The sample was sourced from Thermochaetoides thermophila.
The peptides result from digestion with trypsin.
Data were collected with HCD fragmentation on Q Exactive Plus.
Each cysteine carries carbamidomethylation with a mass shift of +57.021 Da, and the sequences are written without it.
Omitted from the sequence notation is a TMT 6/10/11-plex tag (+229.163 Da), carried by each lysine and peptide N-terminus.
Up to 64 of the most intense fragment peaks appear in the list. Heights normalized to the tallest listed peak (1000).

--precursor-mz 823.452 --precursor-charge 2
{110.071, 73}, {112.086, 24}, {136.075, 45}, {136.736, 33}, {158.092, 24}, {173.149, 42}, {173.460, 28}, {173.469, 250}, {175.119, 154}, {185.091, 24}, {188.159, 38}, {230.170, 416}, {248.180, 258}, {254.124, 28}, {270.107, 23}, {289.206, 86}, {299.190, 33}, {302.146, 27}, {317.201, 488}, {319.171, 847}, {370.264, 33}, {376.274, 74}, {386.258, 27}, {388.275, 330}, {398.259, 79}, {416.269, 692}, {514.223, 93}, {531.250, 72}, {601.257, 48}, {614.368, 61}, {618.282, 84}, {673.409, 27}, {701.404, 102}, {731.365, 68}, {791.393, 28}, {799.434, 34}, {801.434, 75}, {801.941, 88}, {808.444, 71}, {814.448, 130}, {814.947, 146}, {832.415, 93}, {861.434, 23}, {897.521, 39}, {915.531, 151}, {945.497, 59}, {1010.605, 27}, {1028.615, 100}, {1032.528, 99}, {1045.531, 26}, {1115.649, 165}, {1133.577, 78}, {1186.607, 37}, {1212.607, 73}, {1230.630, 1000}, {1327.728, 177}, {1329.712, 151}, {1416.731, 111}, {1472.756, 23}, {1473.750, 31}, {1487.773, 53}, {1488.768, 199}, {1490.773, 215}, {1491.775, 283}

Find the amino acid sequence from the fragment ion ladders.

The uncharged mass of the precursor at m/z 823.452 (2+) is 1644.889 Da.

The y ladder begins at 19.018 (water plus a proton) and is read from the C-terminus:
y1 175.119: +156.101 = R
y3 319.171: +144.052 = a gap that fits G + S (order open)
y5 531.250: +212.079 = a gap that fits D + P (order open)
y6 618.282: +87.032 = S
y7 731.365: +113.083 = L/I
y8 832.415: +101.050 = T
y9 945.497: +113.082 = L/I
y10 1032.528: +87.031 = S
y11 1133.577: +101.049 = T
y12 1230.630: +97.053 = P
From: last y ion; to: whole peptide (MH+); difference: 415.27 = a gap that fits S + V, after taking off the terminal +229.16 (order open)

b ladder, read from the N-terminal end, beginning with a proton (1.007):
b1 317.201: +316.194 = S with the terminal +229.16
b2 416.269: +99.068 = V
b4 614.368: +198.099 = a gap that fits P + T (order open)
b5 701.404: +87.036 = S
b7 915.531: +214.127 = a gap that fits L/I + T (order open)
b8 1028.615: +113.084 = L/I
b9 1115.649: +87.034 = S
b11 1327.728: +212.079 = a gap that fits D + P (order open)
Last b ion to whole peptide (MH+, less water): 300.16 = an unassigned stretch

Together the steps give SVPTSLTLS(212.079 Da)(144.052 Da)R, with each open stretch written as its mass. L stands for leucine or isoleucine, which have the same mass.

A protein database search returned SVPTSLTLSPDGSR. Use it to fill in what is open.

The gap of 212.079 is PD, calculated 212.080.
The gap of 144.052 is GS, calculated 144.053.
Its calculated mass is 1644.889 Da, and the precursor gives 1644.889.

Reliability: high
Interpreted peaks:
- immonium R-NH3, 112.086
- y1-NH3, 158.092
- y1, 175.119
- internal SP, 185.091
- whole tag, 230.170
- internal PDG, 270.107
- a1, 289.206
- y3-NH3, 302.146
- b1, 317.201
- y3, 319.171
- a2, 388.275
- b2-H2O, 398.259
- b2, 416.269
- y5-NH3, 514.223
- y5, 531.250
- y6-NH3, 601.257
- b4, 614.368
- y6, 618.282
- a5, 673.409
- b5, 701.404
- y7, 731.365
- prec-H2O++, 814.448
- prec-H2O++ 13C, 814.947
- y8, 832.415
- b7-H2O, 897.521
- b7, 915.531
- y9, 945.497
- b8-H2O, 1010.605
- b8, 1028.615
- y10, 1032.528
- b9, 1115.649
- y11, 1133.577
- y12, 1230.630
- b11, 1327.728